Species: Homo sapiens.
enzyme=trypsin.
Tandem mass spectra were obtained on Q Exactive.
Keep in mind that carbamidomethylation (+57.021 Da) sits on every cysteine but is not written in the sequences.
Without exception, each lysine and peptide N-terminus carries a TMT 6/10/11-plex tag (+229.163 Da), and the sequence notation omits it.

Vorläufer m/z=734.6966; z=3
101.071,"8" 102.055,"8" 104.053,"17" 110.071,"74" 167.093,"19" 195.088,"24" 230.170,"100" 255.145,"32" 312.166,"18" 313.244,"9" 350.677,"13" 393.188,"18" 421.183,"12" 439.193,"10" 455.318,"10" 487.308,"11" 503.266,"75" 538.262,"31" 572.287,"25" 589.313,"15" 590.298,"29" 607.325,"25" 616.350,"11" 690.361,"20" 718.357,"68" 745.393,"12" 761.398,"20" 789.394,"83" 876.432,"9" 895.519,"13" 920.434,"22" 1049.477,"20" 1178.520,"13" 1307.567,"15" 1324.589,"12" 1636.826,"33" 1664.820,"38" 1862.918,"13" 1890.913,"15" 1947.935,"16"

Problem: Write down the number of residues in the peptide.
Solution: It contains 16 residues.

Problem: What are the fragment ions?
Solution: y2 +HV at 255.145 | y3 +G at 312.166 | y5 +PE at 538.262 | y6 +K at 895.519 | b3 +GTD at 503.266 | b4 +S at 590.298 | b5 +Q at 718.357 | b6 +A at 789.394 | b7 +M at 920.434 | b8 +E at 1049.477 | b9 +E at 1178.520 | b10 +E at 1307.567 | b11 +K at 1664.820 | b13 +PE at 1890.913 | b14 +G at 1947.935 | b4-H2O at 572.287 | a5 at 690.361 | a6 at 761.398 | a11 at 1636.826 | a13 at 1862.918 | GH-CO internal at 167.093 | GH internal at 195.088 | PEGH internal at 421.183 | KP internal at 455.318 | EK internal at 487.308 | EEK internal at 616.350 | EEEK internal at 745.393 | imm Q at 101.071 | imm E at 102.055 | imm M at 104.053 | imm H at 110.071 | cleaved tag at 230.170

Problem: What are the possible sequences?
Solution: GTDSQAMEEEKPEGHV 99%

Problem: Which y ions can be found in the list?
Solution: y2, y3, y5 and y6.

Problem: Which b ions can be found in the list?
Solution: b3, b4, b5, b6, b7, b8, b9, b10, b11, b13 and b14.

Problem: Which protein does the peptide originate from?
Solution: Peptidyl-prolyl cis-trans isomerase FKBP5 (FKBP5, Q13451), residues 442 to 457.

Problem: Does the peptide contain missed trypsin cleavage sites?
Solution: None present.